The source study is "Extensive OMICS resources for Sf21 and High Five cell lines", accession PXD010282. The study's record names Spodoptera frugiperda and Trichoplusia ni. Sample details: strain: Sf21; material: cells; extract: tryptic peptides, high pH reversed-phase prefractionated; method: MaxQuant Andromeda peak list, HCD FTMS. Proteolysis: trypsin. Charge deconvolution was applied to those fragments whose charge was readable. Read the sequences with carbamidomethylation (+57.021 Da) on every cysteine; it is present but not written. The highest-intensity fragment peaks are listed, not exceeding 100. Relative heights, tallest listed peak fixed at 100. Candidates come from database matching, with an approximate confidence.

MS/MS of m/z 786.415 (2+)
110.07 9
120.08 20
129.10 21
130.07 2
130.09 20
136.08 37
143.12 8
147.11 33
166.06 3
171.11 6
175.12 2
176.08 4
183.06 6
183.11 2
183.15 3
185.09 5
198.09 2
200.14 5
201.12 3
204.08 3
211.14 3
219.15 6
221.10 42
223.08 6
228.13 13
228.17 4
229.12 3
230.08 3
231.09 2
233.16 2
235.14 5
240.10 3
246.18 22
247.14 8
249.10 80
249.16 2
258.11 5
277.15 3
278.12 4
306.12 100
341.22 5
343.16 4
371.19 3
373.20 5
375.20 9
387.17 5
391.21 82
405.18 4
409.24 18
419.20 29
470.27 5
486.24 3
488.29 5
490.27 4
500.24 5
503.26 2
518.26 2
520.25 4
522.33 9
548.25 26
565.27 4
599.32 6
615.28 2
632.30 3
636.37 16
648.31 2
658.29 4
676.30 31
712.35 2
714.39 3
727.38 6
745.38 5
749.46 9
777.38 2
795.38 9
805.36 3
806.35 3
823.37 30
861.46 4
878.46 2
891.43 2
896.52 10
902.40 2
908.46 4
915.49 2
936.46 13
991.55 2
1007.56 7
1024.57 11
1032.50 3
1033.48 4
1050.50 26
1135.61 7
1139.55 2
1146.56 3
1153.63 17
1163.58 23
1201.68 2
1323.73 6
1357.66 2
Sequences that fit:
* [-17.0265]-QHGIEQFINLYVK [secure, 99%]
Modified residues: cyclisation to pyroglutamate on the N-terminus
Chemical formula: C74H110N18O20
Intensity explained: 85%
Bond coverage: 11 of 12
Precursor neutral mass: 1570.815 Da
Residues whose order the peaks leave open: Q1-H2
Ion assignments: 110.07 imm(H); 120.08 imm(F); 129.10 y1-H2O; 130.09 y1-NH3; 136.08 imm(Y); 143.12 int GI-CO; 147.11 y1; 171.11 int GI; 200.14 int IN-CO; 221.10 a2; 228.13 int IN; 228.17 y2-H2O; 231.09 b2-H2O; 240.10 int EQ-H2O; 246.18 y2; 249.10 b2; 249.16 int LY-CO; 258.11 int EQ; 277.15 int LY; 278.12 a3; 306.12 b3; 341.22 int INL; 371.19 int IEQ; 375.20 int FIN; 387.17 int EQF-H2O; 391.21 a4; 405.18 int EQF; 409.24 y3; 419.20 b4; 488.29 int FINL; 490.27 int NLYV; 503.26 int QFIN; 518.26 int IEQF; 520.25 a5; 522.33 y4; 548.25 b5; 636.37 y5; 648.31 a6; 658.29 b6-H2O; 676.30 b6; 749.46 y6; 795.38 a7; 805.36 b7-H2O; 806.35 b7-NH3; 823.37 b7; 896.52 y7; 908.46 a8; 936.46 b8; 1007.56 y8-NH3; 1032.50 b9-H2O; 1033.48 b9-NH3; 1050.50 b9; 1135.61 y9-H2O; 1146.56 b10-NH3; 1153.63 y9; 1163.58 b10; 1323.73 y11